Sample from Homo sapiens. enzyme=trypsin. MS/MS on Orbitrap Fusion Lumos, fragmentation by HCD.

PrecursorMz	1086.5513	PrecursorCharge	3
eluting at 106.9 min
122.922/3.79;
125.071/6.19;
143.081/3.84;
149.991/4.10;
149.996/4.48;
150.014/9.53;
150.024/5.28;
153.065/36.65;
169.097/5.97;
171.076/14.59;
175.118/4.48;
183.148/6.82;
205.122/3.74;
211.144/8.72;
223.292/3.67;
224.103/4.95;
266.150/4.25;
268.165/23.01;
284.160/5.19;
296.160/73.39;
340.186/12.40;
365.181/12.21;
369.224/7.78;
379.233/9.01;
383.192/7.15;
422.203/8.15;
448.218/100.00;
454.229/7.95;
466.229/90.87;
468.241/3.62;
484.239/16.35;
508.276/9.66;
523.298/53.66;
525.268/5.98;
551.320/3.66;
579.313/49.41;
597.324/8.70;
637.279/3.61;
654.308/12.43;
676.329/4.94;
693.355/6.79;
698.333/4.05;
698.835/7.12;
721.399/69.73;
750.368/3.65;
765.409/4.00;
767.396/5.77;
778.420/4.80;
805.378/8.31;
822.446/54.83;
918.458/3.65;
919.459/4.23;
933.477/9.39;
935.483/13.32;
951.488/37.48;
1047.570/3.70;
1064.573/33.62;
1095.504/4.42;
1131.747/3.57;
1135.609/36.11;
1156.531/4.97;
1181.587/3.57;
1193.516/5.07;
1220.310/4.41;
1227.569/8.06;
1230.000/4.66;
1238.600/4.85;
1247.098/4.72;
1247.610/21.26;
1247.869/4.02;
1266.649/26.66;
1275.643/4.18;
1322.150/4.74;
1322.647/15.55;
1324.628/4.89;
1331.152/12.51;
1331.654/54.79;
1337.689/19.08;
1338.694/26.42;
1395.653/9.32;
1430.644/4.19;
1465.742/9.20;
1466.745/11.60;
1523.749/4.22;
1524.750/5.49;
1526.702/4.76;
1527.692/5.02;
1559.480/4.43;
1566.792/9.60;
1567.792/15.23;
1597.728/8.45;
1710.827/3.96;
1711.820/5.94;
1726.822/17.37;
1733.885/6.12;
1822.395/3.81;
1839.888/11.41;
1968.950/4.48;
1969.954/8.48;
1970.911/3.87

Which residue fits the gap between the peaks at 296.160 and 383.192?
A difference of 87.032 is observed; it matches serine (S), residue mass 87.032.

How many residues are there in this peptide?
Its length is 31 residues.

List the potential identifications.
[-17.0265]-QLASTLPAPLENAELC[+57.0215]TQAMALETPTPGPPR
ID confidence: fairly confident
Alternatives: none in contention

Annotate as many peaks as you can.
int PA (169.097), y1 (175.118), int LP-CO (183.148), int LP (211.144), int PAP (266.150), a3 (268.165), b3 (296.160), int PLE (340.186), b4-H2O (365.181), y3 (369.224), int LPAP (379.233), b4 (383.192), int PLEN (454.229), b5-H2O (466.229), b5 (484.239), int PAPLE (508.276), y5 (523.298), int PLENA (525.268), b6-H2O (579.313), b6 (597.324), int PLENAE (654.308), y7 (721.399), b8 (765.409), y8 (822.446), y9-H2O (933.477), y9 (951.488), y10 (1064.573), y11 (1135.609), y23-NH3^2 (1238.600), y23^2 (1247.098), y12 (1266.649), y25-H2O^2 (1322.150), y25-NH3^2 (1322.647), y25^2 (1331.152), y13 (1337.689), y13 iso1 (1338.694), y14 (1465.742), y14 iso1 (1466.745), y15 (1566.792), y15 iso1 (1567.792), y16 (1726.822), y18 (1968.950), y18 iso1 (1969.954)

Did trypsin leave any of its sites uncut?
No missed cleavages.

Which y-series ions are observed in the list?
y1, y3, y5, y7, y8, y9, y10, y11, y12, y13, y14, y15, y16, y18, y23 and y25.

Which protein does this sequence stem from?
Ras and Rab interactor 3 (RIN3, Q8TB24), residues 469 to 499.

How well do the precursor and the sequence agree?
Calculated m/z: 1086.5442; error: +6.5 ppm.